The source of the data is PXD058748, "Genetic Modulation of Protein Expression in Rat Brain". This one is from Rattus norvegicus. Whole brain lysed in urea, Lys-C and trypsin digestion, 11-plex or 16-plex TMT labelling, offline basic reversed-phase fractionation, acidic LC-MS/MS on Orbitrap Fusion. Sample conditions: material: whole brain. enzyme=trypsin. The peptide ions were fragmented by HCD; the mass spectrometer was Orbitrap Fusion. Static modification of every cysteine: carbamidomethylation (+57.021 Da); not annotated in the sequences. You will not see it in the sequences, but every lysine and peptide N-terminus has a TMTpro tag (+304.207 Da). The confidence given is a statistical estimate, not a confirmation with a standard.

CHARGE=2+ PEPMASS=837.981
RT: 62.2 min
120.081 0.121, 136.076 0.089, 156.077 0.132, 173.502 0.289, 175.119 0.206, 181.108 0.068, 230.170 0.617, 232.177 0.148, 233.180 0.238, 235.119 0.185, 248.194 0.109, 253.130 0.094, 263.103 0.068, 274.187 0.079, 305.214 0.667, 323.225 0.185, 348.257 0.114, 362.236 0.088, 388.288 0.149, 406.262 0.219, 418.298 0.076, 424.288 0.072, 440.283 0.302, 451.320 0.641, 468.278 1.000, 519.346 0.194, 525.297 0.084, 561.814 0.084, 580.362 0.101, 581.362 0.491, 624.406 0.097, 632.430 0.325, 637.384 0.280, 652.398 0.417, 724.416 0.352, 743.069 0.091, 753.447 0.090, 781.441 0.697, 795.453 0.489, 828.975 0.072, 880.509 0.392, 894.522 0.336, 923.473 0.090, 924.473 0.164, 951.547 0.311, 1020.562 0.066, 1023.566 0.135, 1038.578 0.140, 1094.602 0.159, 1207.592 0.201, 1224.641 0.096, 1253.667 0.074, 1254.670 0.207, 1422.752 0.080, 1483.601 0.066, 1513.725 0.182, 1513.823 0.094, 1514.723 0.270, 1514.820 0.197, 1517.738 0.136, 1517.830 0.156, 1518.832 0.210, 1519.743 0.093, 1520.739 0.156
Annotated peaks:
451.320 y1 +K
580.362 y2 +E
637.384 y3 +G
724.416 y4 +S
795.453 y5 +A
894.522 y6 +V
1023.566 y7 +E
1094.602 y8 +A
468.278 b1 +Y
581.362 b2 +L
652.398 b3 +A
781.441 b4 +E
880.509 b5 +V
951.547 b6 +A
1038.578 b7 +S
1224.641 b9 +GE
1020.562 b7-H2O
440.283 a1
624.406 a3
753.447 a4
828.975 precursor-H2O 2+
136.076 immonium Y
305.214 intact tag
Proposed peptides:
* YLAEVASGEK (confidence 0.99)
Modified residues: only the fixed ones
Calculated mass: 1673.9485 Da
Matched intensity: 54%
Backbone bonds with an ion: 9 of 9
Neutral mass: 1673.947 Da